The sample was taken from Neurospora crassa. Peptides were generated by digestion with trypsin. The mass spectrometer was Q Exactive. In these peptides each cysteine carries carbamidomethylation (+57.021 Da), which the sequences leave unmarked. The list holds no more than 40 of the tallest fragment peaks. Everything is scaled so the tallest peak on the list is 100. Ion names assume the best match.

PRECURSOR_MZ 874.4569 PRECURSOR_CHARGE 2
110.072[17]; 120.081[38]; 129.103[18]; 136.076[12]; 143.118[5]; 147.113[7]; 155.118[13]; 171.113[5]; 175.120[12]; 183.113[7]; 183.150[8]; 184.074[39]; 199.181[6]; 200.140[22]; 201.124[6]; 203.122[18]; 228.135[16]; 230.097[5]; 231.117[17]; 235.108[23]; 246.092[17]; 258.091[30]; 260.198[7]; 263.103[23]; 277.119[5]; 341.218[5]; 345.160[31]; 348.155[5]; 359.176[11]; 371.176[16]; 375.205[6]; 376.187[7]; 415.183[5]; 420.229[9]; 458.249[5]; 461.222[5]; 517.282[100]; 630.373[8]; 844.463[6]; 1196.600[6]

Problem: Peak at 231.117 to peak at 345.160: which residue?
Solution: The distance between the peaks is 114.043, which fits the residue mass of asparagine (N), 114.043.

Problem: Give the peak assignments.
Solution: [(147.11, "y1"), (260.20, "y2"), (420.23, "y3"), (517.28, "y4"), (630.37, "y5"), (844.46, "y7"), (231.12, "b2"), (345.16, "b3"), (458.25, "b4"), (129.10, "y1-18"), (203.12, "a2"), (143.12, "internal-AV-28"), (171.11, "internal-AV"), (200.14, "internal-NL-28"), (228.14, "internal-NL"), (230.10, "internal-PC-28"), (246.09, "internal-MN"), (258.09, "internal-PC"), (277.12, "internal-FE"), (348.16, "internal-FEA"), (359.18, "internal-MNL"), (371.18, "internal-IPC"), (375.21, "internal-NLF"), (415.18, "internal-EAVD"), (120.08, "imm F")]

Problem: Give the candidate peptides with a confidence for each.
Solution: VMNLFEAVDVIPCIK
Estimated confidence: confident
Other possibilities: none

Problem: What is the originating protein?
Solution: Nuclear protein SNF4 (NCU01471, V5ILJ9), residues 303 to 317.

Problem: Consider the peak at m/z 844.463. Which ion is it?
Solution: The ion y7 accounts for m/z 844.463: the last 7 residues (DVIPCIK), charge 1+.

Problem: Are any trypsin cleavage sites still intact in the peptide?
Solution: Zero.

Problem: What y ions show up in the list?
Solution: y1, y2, y3, y4, y5 and y7.